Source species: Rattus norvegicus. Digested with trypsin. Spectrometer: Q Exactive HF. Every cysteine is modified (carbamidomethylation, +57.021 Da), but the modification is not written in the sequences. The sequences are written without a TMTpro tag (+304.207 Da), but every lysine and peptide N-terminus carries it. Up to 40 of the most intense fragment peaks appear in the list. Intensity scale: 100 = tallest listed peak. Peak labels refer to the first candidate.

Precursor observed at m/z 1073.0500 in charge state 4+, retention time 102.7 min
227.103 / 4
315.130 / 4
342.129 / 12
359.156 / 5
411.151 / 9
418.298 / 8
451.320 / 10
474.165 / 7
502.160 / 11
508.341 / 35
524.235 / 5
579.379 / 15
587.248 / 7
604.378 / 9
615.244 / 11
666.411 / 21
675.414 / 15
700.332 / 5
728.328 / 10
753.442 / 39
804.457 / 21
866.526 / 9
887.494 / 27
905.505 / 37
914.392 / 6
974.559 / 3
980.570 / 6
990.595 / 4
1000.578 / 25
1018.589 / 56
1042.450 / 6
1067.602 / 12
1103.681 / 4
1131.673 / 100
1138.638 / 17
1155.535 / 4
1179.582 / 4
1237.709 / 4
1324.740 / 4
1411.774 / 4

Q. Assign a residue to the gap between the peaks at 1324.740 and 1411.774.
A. Taking the difference yields 87.034, in agreement with serine (S), residue mass 87.032.

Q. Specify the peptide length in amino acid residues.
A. Peptide length = 34 residues.

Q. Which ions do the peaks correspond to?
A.
227.103 → internal-PE
315.130 → internal-GEQ
342.129 → internal-PED
418.298 → b1+
451.320 → y1+
502.160 → internal-PEDC
508.341 → y2+
579.379 → y3+
604.378 → b2+
615.244 → internal-PEDCL
666.411 → y4+
675.414 → b3+
728.328 → internal-PEDCLL
753.442 → y5+
804.457 → b4+
866.526 → y6+
887.494 → b5-H2O+
905.505 → b5+
980.570 → y7+
990.595 → a6+
1000.578 → b6-H2O+
1018.589 → b6+
1067.602 → y8+
1103.681 → a7+
1131.673 → b7+
1138.638 → y9+
1237.709 → y10+
1324.740 → y11+
1411.774 → y12+

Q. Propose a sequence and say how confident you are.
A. LWAETLLPEDCLLGEQICETTTSSVASNLSSAGK, very strong

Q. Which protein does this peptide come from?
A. Dmx-like 2 (Dmxl2, F1M3W5), residues 267 to 300 (other genes whose proteins hold it: 1).

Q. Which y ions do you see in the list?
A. y1, y2, y3, y4, y5, y6, y7, y8, y9, y10, y11 and y12.